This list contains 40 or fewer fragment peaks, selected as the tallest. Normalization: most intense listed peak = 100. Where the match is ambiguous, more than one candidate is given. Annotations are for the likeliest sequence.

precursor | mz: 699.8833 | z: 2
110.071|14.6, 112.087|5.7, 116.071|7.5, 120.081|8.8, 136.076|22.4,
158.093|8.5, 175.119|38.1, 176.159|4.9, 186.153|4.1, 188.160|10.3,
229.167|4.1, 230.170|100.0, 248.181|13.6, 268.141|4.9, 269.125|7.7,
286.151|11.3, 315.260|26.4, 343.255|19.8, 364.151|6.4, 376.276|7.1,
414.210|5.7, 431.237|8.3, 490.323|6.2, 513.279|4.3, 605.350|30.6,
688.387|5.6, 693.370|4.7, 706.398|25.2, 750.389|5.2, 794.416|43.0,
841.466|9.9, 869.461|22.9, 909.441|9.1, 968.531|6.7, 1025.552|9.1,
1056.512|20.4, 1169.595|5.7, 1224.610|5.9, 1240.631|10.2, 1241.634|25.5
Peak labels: 175.119: y1, 431.237: y4, 693.370: y6, 794.416: y7, 909.441: y8, 1056.512: y9, 343.255: b1, 490.323: b2, 605.350: b3, 706.398: b4, 869.461: b5, 968.531: b6, 1025.552: b7, 158.093: y1-NH3, 286.151: y2-NH3, 414.210: y4-NH3, 513.279: y5-NH3, 688.387: b4-H2O, 315.260: a1, 841.466: a5, 364.151: int FDT, 112.087: immonium R-NH3, 120.081: immonium F, 136.076: immonium Y, 230.170: whole tag
Best candidate: (+229.16)-IFDTYVGAQR
Certainty: 0.99
Elemental formula: C61[13C]4H100N15[15N]O18
Calculated mass: 1397.7506 Da
Precursor error: +1.0 ppm
Explained intensity: 78%
Protein: ELMO domain-containing protein 2 (ELMOD2, Q8IZ81)
Measured neutral mass: 1397.752 Da

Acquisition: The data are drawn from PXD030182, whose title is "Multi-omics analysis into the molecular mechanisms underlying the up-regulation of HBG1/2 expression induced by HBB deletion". The sample originates from Homo sapiens. The sample: strain: HUDEP2; material: cells; mixed conditions: wild type and HBB knockout. The digestion used trypsin. Acquired on LTQ Orbitrap with HCD.